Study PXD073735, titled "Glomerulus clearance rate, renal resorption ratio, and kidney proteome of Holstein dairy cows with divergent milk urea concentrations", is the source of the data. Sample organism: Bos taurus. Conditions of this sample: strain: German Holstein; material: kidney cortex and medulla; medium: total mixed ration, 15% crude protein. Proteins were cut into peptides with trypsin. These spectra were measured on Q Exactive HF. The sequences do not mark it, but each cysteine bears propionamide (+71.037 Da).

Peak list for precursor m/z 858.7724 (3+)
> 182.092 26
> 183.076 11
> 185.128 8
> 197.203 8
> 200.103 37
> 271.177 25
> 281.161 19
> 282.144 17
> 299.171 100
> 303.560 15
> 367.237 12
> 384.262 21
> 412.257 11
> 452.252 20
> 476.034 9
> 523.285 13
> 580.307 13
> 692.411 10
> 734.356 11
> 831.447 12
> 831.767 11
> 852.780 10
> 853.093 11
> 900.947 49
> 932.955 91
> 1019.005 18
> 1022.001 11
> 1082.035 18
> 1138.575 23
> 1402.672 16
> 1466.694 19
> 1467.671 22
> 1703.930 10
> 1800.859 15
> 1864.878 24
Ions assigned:
y13 1466.694
y17 1864.878
y17^2+ 932.955
y21^2+ 1082.035
y22^2+ 1138.575
b2 200.103
b3 299.171
b4 412.257
b2-H2O 182.092
b2-NH3 183.076
b3-H2O 281.161
b3-NH3 282.144
b5-NH3 452.252
b6-NH3 523.285
b7-NH3 580.307
b8-H2O 692.411
a3 271.177
a4 384.262
precursor-H2O^3+ 852.780
precursor-NH3^3+ 853.093
What it could be:
- QAVLGAGLPISTPCTTINKVCASGM, low, 60%